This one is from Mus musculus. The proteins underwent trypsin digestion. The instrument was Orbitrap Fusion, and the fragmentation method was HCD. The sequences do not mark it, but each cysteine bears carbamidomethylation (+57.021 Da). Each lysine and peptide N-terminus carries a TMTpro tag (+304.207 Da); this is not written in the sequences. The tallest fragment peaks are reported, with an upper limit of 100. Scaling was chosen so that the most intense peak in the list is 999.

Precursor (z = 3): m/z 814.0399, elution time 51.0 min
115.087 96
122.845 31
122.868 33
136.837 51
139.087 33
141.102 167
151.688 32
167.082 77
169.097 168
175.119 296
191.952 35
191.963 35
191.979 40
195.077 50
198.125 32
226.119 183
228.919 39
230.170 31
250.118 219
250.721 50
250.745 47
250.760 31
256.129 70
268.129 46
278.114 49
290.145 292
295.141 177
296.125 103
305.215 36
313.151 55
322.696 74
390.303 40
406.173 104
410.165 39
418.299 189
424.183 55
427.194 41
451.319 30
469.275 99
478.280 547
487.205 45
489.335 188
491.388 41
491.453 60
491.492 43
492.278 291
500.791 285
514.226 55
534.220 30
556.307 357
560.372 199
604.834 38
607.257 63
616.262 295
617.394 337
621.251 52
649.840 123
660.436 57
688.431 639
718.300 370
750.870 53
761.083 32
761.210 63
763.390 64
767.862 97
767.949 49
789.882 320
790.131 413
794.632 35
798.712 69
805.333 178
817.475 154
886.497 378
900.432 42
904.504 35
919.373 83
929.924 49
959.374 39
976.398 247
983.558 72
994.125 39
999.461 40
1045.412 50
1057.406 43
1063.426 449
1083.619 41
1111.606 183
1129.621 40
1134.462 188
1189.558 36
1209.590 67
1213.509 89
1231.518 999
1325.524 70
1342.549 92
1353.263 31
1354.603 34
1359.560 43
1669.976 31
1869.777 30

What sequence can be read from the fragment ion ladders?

With a charge of 3+, the precursor at m/z 814.0399 amounts to 2439.098 Da as a neutral molecule.

The y ions, taken from the C-terminus, build up from water plus a proton (19.018):
y1 175.119: +156.101 = R
y2 290.145: +115.026 = D
y4 534.220: +244.075 = a gap, perhaps D + E, or M(+15.99) + P
y5 621.251: +87.031 = S
y6 718.300: +97.049 = P
y7 805.333: +87.033 = S
y8 919.373: +114.040 = N
y9 976.398: +57.025 = G
y10 1063.426: +87.028 = S
y11 1134.462: +71.036 = A
y12 1231.518: +97.056 = P
Step from the final y ion to the whole peptide (MH+): 1208.59 = unidentified residues

The b series is read from the N-terminus and starts from a proton (1.007):
b1 418.299: +417.292 = L/I with the terminal +304.21
b2 489.335: +71.036 = A
b3 560.372: +71.037 = A
b4 617.394: +57.022 = G
b5 688.431: +71.037 = A
b6 817.475: +129.044 = E
b? 1209.590: +392.115 = unidentified residues

Reading, N- to C-terminus: LAAGAE[392.115]PASGNSPS[244.075]DR (unresolved stretches are given as masses). L = Leu or Ile.

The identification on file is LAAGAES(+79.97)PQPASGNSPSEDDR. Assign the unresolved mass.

392.115: S(+79.97)PQ, 392.110 by calculation
244.075: ED, 244.070 by calculation
Its calculated mass is 2439.088 Da, and the precursor gives 2439.098.

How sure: confident
Identified fragments: 1231.518 y(12), 688.431 b(5), 1063.426 y(10), 886.497 b(7)-H3PO4, 718.300 y(6), 617.394 b(4), 175.119 y(1), 616.262 y(12) 2+, 290.145 y(2), 976.398 y(9), 560.372 b(3), 418.299 b(1), 1134.462 y(11), 489.335 b(2), 1111.606 b(9)-H3PO4, 226.119 internal PQ, 805.333 y(7), 169.097 internal PA, 141.102 internal PA-CO, 817.475 b(6), 1342.549 y(13)-NH3, 1213.509 y(12)-H2O, 919.373 y(8), 983.558 b(8)-H3PO4, 256.129 internal PAS, 1209.590 b(9), 607.257 y(12)-H2O 2+, 660.436 a(5), 313.151 internal PASG, 514.226 internal PASGNS, 621.251 y(5), 1045.412 y(10)-H2O, 427.194 internal PASGN, 390.303 a(1), 959.374 y(9)-NH3, 305.215 whole tag, 198.125 internal PQ-CO, 534.220 y(4)